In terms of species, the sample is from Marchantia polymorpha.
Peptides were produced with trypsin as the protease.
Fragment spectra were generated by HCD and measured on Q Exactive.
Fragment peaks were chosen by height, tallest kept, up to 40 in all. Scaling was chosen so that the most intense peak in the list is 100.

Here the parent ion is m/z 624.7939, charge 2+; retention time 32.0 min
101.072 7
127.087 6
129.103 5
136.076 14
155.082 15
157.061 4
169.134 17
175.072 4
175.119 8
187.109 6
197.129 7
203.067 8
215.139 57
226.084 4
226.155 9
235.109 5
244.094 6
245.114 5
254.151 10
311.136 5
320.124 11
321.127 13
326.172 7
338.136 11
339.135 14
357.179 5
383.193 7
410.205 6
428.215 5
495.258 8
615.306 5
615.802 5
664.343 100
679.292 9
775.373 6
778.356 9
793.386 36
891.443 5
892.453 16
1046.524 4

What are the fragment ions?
[(175.12, "y1 +R"), (664.34, "y5"), (793.39, "y6 +E"), (892.45, "y7 +V"), (495.26, "y8++ +P"), (1046.52, "y9 +G"), (203.07, "b2 +SD"), (775.37, "y6-H2O"), (339.14, "b4-H2O"), (175.07, "a2"), (127.09, "internal GP-CO"), (155.08, "internal GP"), (169.13, "internal PV-CO"), (197.13, "internal PV"), (254.15, "internal GPV"), (326.17, "internal PVE"), (383.19, "internal GPVE"), (101.07, "imm. Q"), (136.08, "imm. Y")]

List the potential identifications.
SDGPVEPTYQR - 99%

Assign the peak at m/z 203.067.
Identity of m/z 203.067: b2 - the first 2 residues (SD), charge 1+.

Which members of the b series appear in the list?
b2.